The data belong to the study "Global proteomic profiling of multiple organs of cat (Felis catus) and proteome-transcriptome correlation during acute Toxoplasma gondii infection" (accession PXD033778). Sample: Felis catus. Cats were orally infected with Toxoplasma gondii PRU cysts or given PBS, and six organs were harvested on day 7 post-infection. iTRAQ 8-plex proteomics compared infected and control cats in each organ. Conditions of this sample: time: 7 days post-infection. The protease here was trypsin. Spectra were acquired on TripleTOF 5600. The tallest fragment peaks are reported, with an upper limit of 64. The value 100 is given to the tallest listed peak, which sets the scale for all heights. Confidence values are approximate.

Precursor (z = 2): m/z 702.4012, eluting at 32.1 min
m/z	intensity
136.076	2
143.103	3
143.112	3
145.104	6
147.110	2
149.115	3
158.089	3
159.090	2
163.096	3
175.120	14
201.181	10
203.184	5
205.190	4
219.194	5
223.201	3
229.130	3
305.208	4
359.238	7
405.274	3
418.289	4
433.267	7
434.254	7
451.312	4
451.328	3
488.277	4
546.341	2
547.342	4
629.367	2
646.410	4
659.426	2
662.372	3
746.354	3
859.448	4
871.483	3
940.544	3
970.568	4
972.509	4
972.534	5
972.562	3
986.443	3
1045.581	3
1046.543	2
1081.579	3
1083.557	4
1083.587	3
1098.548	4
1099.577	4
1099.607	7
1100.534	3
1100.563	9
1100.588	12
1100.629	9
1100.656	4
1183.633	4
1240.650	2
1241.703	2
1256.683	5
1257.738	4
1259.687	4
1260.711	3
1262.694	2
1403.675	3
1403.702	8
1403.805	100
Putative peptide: (itraq8)-EVELQAALAR
Estimated confidence: 90%
Modifications: an iTRAQ 8-plex tag on the N-terminus | Formula: C54[13C]7H106N17[15N]O19 | Theoretical neutral mass: 1402.8087 Da | Explained intensity: 40% | Backbone bonds with an ion: 6 of 9 | Protein's organism: Felis catus | Residues whose order the peaks leave open: Q5-A7, L8-A9
Fragment assignments:
1403.81 p
175.12 y1
434.25 b1
359.24 y3
970.57 y9
871.48 y8
1045.58 b7
158.09 y1-NH3
229.13 y2-NH3
662.37 b3
629.37 y6